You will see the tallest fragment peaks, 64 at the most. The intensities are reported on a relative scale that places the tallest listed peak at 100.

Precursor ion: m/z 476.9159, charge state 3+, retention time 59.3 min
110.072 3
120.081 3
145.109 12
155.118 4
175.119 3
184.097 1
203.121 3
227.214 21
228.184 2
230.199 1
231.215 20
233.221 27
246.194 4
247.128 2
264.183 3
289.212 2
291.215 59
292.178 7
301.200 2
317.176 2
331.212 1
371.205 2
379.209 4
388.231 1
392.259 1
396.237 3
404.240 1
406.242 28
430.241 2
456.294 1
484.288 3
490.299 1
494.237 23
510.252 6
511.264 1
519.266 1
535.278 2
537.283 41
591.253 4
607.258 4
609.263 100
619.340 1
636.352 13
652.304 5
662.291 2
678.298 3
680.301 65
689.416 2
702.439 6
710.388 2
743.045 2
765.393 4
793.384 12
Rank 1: [iTRAQ4plex]-FSDDALVMDK[iTRAQ4plex], probability 0.99
PTMs: an iTRAQ 4-plex tag on the N-terminus and an iTRAQ 4-plex tag on K10
Calculated monoisotopic mass: 1427.7210 Da
Error: +3.4 ppm
Intensity explained: 73%
Bond coverage: 9 of 9
Observed mass: 1427.726 Da
Fragment annotation:
immonium F	120.081
intact tag	145.109
a1	264.183
y1	291.215
b1	292.178
b2	379.209
y2-H2O	388.231
y2	406.242
b3	494.237
y3	537.283
b4-H2O	591.253
b4	609.263
y4	636.352
a5	652.304
b5-H2O	662.291
b5	680.301
a6	765.393
b6	793.384

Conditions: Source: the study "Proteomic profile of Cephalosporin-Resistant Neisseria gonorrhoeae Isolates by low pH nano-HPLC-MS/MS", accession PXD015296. The specimen is from Neisseria gonorrhoeae. Recorded for this sample: material: cells; medium: GC agar; time: 20 h growth; extract: whole-cell lysate, tryptic peptides; itraq channels: reference strain ATCC 49226 (114) and three cephalosporin-resistant clinical isolates (115, 116, 117). The peptides result from digestion with trypsin. Instrument | Q Exactive.